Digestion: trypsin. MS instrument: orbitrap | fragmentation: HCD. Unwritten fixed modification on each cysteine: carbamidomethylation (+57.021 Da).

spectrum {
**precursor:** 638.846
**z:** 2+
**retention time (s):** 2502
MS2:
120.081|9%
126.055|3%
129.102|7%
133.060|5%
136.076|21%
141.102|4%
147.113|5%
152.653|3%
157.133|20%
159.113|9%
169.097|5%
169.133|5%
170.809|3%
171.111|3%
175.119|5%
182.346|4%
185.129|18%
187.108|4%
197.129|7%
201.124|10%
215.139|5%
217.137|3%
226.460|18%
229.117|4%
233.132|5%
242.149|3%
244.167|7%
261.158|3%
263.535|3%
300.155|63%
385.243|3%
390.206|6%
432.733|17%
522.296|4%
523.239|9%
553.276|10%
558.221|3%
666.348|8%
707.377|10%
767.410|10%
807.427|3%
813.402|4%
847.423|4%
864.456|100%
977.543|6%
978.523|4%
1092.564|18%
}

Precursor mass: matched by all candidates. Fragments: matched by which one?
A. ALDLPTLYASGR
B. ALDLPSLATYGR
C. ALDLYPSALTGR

Option A, ALDLPTLYASGR.

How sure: firm
Ions assigned: 136.076 -> imm. Y; 157.133 -> a2; 175.119 -> y1; 185.129 -> b2; 197.129 -> TL-H2O internal; 201.124 -> LD-CO internal; 215.139 -> TL internal; 229.117 -> LD internal; 300.155 -> b3; 390.206 -> y4; 432.733 -> y8++; 553.276 -> y5; 666.348 -> y6; 767.410 -> y7; 847.423 -> y8-NH3; 864.456 -> y8; 977.543 -> y9; 1092.564 -> y10